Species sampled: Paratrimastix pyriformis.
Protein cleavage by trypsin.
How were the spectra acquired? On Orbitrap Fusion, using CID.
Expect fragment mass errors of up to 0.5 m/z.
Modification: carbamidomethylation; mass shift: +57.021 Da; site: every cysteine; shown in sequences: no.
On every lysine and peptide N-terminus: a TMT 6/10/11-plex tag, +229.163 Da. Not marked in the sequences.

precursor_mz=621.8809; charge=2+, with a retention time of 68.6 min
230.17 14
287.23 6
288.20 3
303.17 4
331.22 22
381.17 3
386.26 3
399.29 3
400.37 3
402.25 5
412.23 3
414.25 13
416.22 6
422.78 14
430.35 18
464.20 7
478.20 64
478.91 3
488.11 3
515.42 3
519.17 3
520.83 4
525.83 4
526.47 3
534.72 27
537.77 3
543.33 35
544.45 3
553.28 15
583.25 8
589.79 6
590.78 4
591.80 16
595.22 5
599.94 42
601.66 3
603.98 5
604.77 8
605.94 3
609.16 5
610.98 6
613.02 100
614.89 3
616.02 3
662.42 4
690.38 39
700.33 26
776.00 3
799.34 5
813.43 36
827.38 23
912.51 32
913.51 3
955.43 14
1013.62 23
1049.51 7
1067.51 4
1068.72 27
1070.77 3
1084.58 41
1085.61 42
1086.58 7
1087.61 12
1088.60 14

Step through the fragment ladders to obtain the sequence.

Precursor at m/z 621.8809 and 2+, hence neutral mass 1241.747 Da.

y ladder, starting at 19.018 for water plus a proton, read from the C-terminus:
y2 288.20: +269.18 = perhaps L/I + R (order unknown)
y3 416.22: +128.02 = Q
y4 553.28: +137.06 = H
y5 700.33: +147.05 = F
y6 813.43: +113.10 = L/I
y7 912.51: +99.08 = V
MH+ minus the last y ion: 330.24 = T with the terminal +229.16

With a proton (1.007) as the starting point, the b ladder from the N-terminus reads:
b1 331.22: +330.21 = T with the terminal +229.16
b2 430.35: +99.13 = V
b3 543.33: +112.98 = L/I
b4 690.38: +147.05 = F
b5 827.38: +137.00 = H
b6 955.43: +128.05 = Q
b7 1068.72: +113.29 = L/I
The whole peptide (MH+ - H2O) lies 156.02 above the last b ion, matching R

The peptide TVLFHQLR is the match, with a theoretical mass of 1241.745 Da. The mass differences alone cannot distinguish L from I.

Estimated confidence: secure
Peak labels: 288.20 is y2; 303.17 is a1; 331.22 is b1; 399.29 is y3-NH3; 402.25 is a2; 412.23 is b2-H2O; 414.25 is b5(2+); 416.22 is y3; 430.35 is b2; 478.20 is b6(2+); 515.42 is a3; 534.72 is b7(2+); 543.33 is b3; 544.45 is b3 iso1; 553.28 is y4; 613.02 is parent-H2O(2+); 662.42 is a4; 690.38 is b4; 700.33 is y5; 813.43 is y6; 827.38 is b5; 912.51 is y7; 913.51 is y7 iso1; 955.43 is b6; 1068.72 is b7